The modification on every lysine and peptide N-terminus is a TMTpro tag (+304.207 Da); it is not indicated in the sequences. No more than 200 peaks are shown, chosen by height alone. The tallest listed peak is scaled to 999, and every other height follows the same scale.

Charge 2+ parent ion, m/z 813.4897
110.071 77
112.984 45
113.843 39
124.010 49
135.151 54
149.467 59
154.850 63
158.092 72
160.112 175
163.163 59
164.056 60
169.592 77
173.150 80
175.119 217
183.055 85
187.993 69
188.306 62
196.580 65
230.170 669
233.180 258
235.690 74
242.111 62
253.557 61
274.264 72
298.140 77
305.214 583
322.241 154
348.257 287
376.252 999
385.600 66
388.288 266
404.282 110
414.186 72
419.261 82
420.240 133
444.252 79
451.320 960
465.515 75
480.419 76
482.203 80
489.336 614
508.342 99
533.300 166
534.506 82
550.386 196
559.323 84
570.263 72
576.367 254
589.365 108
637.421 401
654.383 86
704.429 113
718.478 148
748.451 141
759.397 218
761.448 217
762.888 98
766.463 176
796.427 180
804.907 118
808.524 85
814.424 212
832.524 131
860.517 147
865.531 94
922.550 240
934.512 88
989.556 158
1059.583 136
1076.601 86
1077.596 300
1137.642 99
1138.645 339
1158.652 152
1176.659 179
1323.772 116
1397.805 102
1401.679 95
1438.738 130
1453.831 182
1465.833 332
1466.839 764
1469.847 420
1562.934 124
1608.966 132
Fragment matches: y(1) +K (451.320); y(2) +V (550.386); y(3) +S (637.421); y(4) +E (766.463); y(5) +V (865.531); y(6) +G (922.550); y(8) +SQ (1137.642); b(1) +A (376.252); b(2) +I (489.336); b(3) +S (576.367); b(4) +Q (704.429); b(5) +G (761.448); b(6) +V (860.517); b(7) +E (989.556); b(8) +S (1076.601); y(4)-H2O (748.451); a(1) (348.257); a(6) (832.524); cleaved tag (305.214); reporter (135.151)
Rank 1: AISQGVESVK (99%)
Molecular formula: C59[13C]14H126N14[15N]4O22
Monoisotopic mass: 1624.9645 Da
Error: +0.2 ppm
Explained intensity: 39%
Bonds covered: 9 of 9
Protein's organism: Mus musculus
Neutral mass: 1624.965 Da
Order not shown by the fragments: none

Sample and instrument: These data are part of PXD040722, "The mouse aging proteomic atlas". The sample material stems from Mus musculus. The sample: strain: C57BL/6J; genotype: wild type; mixed in run: ages 6, 15, 24 and 30 months. Protease: trypsin. Tandem mass spectra were obtained on Orbitrap Fusion Lumos.